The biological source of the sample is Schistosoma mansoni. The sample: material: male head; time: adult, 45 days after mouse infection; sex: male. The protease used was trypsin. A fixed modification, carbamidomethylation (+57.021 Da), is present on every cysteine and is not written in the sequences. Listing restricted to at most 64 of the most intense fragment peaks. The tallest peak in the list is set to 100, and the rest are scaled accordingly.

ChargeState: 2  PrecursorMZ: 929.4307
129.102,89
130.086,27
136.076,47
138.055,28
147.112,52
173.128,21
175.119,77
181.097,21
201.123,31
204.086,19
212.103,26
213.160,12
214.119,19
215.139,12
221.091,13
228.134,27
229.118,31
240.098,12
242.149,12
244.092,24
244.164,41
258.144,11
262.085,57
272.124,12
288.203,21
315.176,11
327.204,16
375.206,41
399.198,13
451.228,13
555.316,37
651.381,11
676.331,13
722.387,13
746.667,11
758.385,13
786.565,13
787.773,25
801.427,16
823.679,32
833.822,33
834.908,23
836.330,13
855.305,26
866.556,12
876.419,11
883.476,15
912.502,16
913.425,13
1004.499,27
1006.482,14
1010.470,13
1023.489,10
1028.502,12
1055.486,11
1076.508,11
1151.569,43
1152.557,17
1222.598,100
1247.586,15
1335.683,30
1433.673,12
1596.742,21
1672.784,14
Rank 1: TCTCLAFTNIREEDK 99%
Mods: only the fixed ones
Explained intensity: 29%
Source protein: 60S ribosomal protein L7a (A0A3Q0KV34)
Organism: Schistosoma mansoni
Residues whose order the peaks leave open: T1-C2, T3-C4, T8-I10, R11-D14
Assigned peaks:
129.102,89 "y1-H2O"
130.086,27 "y1-NH3"
136.076,47 "unassigned"
138.055,28 "unassigned"
147.112,52 "y1"
173.128,21 "unassigned"
175.119,77 "unassigned"
181.097,21 "unassigned"
201.123,31 "unassigned"
204.086,19 "unassigned"
212.103,26 "unassigned"
213.160,12 "unassigned"
214.119,19 "unassigned"
215.139,12 "unassigned"
221.091,13 "unassigned"
228.134,27 "unassigned"
229.118,31 "unassigned"
240.098,12 "unassigned"
242.149,12 "unassigned"
244.092,24 "unassigned"
244.164,41 "unassigned"
258.144,11 "unassigned"
262.085,57 "b2"
272.124,12 "unassigned"
288.203,21 "unassigned"
315.176,11 "unassigned"
327.204,16 "unassigned"
375.206,41 "unassigned"
399.198,13 "unassigned"
451.228,13 "unassigned"
555.316,37 "unassigned"
651.381,11 "unassigned"
676.331,13 "y5"
722.387,13 "unassigned"
746.667,11 "unassigned"
758.385,13 "unassigned"
786.565,13 "unassigned"
787.773,25 "unassigned"
801.427,16 "unassigned"
823.679,32 "unassigned"
833.822,33 "unassigned"
834.908,23 "unassigned"
836.330,13 "b7-H2O"
855.305,26 "unassigned"
866.556,12 "unassigned"
876.419,11 "unassigned"
883.476,15 "unassigned"
912.502,16 "unassigned"
913.425,13 "unassigned"
1004.499,27 "y8"
1006.482,14 "unassigned"
1010.470,13 "unassigned"
1023.489,10 "unassigned"
1028.502,12 "unassigned"
1055.486,11 "unassigned"
1076.508,11 "unassigned"
1151.569,43 "y9"
1152.557,17 "unassigned"
1222.598,100 "y10"
1247.586,15 "unassigned"
1335.683,30 "y11"
1433.673,12 "unassigned"
1596.742,21 "unassigned"
1672.784,14 "unassigned"